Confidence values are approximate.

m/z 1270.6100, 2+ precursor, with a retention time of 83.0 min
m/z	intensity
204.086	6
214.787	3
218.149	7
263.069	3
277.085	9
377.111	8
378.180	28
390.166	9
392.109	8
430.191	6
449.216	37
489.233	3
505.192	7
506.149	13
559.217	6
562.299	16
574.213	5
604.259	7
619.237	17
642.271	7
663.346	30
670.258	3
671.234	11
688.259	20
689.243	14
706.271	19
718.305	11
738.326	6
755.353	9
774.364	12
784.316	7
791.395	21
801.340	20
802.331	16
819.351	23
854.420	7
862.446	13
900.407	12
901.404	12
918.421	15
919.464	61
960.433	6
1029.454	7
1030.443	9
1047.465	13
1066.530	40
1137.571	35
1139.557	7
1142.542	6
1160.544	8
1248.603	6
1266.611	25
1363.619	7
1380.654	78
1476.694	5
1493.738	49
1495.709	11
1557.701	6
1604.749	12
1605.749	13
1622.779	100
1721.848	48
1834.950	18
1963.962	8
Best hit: SLNDM[Oxidation]ELVEINEAFGAQTLAC[Carbamidomethyl]AK (prob. 0.99)
Elemental formula: C107H174N28O39S2; Mass error: +4.7 ppm; Intensity explained: 82%; Backbone bonds with an ion: 17 of 22; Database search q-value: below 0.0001; Source protein: Uncharacterized protein (100115937, A0A7M7GG25); Residues: 312-334; Taxon: Nasonia vitripennis; Order taken from the database: S1-D4, A16-Q17, A22-K23
Assigned peaks:
204.086	6	n/a
214.787	3	n/a
218.149	7	y2
263.069	3	internal DM[Oxidation]
277.085	9	internal M[Oxidation]E
377.111	8	internal NDM[Oxidation]
378.180	28	y3
390.166	9	internal M[Oxidation]EL
392.109	8	internal DM[Oxidation]E
430.191	6	b4
449.216	37	y4
489.233	3	internal M[Oxidation]ELV
505.192	7	internal DM[Oxidation]EL
506.149	13	n/a
559.217	6	b5-H2O
562.299	16	y5
574.213	5	n/a
604.259	7	n/a
619.237	17	n/a
642.271	7	b6-CH4SO
663.346	30	y6
670.258	3	n/a
671.234	11	n/a
688.259	20	b6-H2O
689.243	14	b6-NH3
706.271	19	b6
718.305	11	n/a
738.326	6	n/a
755.353	9	b7-CH4SO
774.364	12	n/a
784.316	7	n/a
791.395	21	n/a
801.340	20	b7-H2O
802.331	16	b7-NH3
819.351	23	b7
854.420	7	b8-CH4SO
862.446	13	y8
900.407	12	b8-H2O
901.404	12	b8-H2O isotope
918.421	15	b8
919.464	61	y9
960.433	6	n/a
1029.454	7	b9-H2O
1030.443	9	b9-NH3
1047.465	13	b9
1066.530	40	y10
1137.571	35	y11
1139.557	7	n/a
1142.542	6	b10-H2O
1160.544	8	b10
1248.603	6	y12-H2O
1266.611	25	y12
1363.619	7	y13-NH3
1380.654	78	y13
1476.694	5	n/a
1493.738	49	y14
1495.709	11	n/a
1557.701	6	n/a
1604.749	12	n/a
1605.749	13	y15-NH3
1622.779	100	y15
1721.848	48	y16
1834.950	18	n/a
1963.962	8	y18

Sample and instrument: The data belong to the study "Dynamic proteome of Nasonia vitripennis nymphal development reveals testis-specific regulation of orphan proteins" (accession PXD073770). The sample under study is from Nasonia vitripennis. Protease used: trypsin. These spectra were measured on Q Exactive HF.